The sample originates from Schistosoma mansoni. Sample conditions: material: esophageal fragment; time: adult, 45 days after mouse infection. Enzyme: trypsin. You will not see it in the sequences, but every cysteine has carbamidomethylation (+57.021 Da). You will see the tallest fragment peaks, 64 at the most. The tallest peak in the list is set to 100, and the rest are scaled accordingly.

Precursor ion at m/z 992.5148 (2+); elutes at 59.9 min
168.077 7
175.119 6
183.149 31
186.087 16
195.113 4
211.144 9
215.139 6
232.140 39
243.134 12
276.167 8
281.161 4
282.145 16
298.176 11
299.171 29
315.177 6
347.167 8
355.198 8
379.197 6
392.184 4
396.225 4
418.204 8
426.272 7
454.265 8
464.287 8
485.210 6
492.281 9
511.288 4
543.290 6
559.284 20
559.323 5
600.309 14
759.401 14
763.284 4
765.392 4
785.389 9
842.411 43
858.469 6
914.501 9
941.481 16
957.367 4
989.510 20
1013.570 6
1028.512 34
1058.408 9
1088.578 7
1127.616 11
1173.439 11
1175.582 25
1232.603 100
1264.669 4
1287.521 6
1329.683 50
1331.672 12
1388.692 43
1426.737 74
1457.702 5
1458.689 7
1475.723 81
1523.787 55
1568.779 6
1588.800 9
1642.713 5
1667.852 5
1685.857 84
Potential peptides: {"QGLPISGVGFSVGGQGPVDGR": "99%"}
PTMs: none | Formula: C86H138N26O28 | Monoisotopic mass: 1983.0174 Da | Matched intensity: 64% | Bond coverage: 17 of 20 | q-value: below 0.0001 | Measured neutral mass: 1983.015 Da
Fragment assignments: 1232.603 (y13), 1685.857 (y18), 1475.723 (y16), 1388.692 (y15), 842.411 (y9), 232.140 (y2), 1028.512 (y11), 183.149 (internal-LP-CO), 299.171 (b3), 1175.582 (y12), 941.481 (y10), 186.087 (b2), 282.145 (b3-NH3), 600.309 (y6), 1331.672 (y14), 298.176 (internal-PIS), 211.144 (internal-LP), 492.281 (b5-NH3), 1588.800 (y17), 785.389 (y8), 355.198 (internal-PISG), 454.265 (internal-PISGV), 347.167 (y3), 168.077 (b2-H2O), 1458.689 (y16-NH3), 175.119 (y1), 379.197 (b4-NH3), 543.290 (y5), 1667.852 (y18-H2O), 1457.702 (y16-H2O), 396.225 (b4), 281.161 (b3-H2O), 511.288 (internal-PISGVG)
Likely interfering peptide: ESLQNDDEEGENIEKEDEDEEVEHNVEQAIINAR (4+), giving 914.501 (y8), 1013.570 (y9), 1127.616 (y10), 1264.669 (y11)